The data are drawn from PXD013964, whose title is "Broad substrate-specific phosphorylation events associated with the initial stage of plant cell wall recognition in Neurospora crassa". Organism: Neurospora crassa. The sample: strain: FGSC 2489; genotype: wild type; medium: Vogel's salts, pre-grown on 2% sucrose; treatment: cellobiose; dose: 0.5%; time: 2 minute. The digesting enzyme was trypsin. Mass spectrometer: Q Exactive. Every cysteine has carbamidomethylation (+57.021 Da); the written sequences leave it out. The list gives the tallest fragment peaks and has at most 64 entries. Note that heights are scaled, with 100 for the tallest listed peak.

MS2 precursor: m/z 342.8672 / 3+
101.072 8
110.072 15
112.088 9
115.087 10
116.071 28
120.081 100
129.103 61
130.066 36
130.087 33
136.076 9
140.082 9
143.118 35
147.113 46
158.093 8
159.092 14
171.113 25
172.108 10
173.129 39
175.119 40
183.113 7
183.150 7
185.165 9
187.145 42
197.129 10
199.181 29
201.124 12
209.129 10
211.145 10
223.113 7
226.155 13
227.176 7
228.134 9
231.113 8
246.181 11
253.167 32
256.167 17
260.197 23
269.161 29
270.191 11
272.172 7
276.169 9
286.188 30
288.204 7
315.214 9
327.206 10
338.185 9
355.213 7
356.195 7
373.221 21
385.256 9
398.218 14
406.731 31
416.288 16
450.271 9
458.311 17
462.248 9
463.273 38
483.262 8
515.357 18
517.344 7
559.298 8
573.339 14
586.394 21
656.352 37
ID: TIRPWSPR[Methyl]
Match probability: 35%
Observed mass: 1025.580 Da
Fragment annotation:
| m/z | ion |
|---|---|
| 286.188 | y2 |
| 373.221 | y3 |
| 559.298 | y4 |
| 656.352 | y5 |
| 406.731 | y6++ |
| 463.273 | y7++ |
| 172.108 | y1-NH3 |
| 269.161 | y2-NH3 |
| 355.213 | y3-H2O |
| 356.195 | y3-NH3 |
| 398.218 | y6-NH3++ |
| 197.129 | b2-H2O |
| 187.145 | a2 |
| 112.088 | imm(R-NH3) |
| 159.092 | imm(W) |